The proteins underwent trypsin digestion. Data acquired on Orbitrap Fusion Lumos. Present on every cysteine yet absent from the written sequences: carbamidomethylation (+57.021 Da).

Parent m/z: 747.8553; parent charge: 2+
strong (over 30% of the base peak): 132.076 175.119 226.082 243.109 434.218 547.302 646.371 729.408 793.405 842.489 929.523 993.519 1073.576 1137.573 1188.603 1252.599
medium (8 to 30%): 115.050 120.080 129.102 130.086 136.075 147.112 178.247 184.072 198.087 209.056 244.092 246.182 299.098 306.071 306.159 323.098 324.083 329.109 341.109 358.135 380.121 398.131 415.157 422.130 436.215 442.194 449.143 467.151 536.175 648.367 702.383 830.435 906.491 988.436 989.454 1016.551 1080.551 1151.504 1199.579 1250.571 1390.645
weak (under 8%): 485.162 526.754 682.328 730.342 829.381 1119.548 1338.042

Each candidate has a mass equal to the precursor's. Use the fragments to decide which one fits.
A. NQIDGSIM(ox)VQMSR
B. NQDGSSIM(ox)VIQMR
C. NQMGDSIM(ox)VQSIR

Answer: B
The b and y ions that match come to 3 for A, 14 for B and 3 for C.

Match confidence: 0.99
Peak labels: y1 = 175.119, y2 = 306.159, y3 = 434.218, y4 = 547.302, y5 = 646.371, y6 = 793.405, y7 = 906.491, y8 = 993.519, y9 = 1080.551, y10 = 1137.573, y11 = 1252.599, b2 = 243.109, b3 = 358.135, b4 = 415.157, y6-CH4SO = 729.408, y7-CH4SO = 842.489, y8-CH4SO = 929.523, y9-CH4SO = 1016.551, y10-CH4SO = 1073.576, y11-CH4SO = 1188.603, b2-NH3 = 226.082, b3-NH3 = 341.109, b4-NH3 = 398.131, b5-NH3 = 485.162, internal QD = 244.092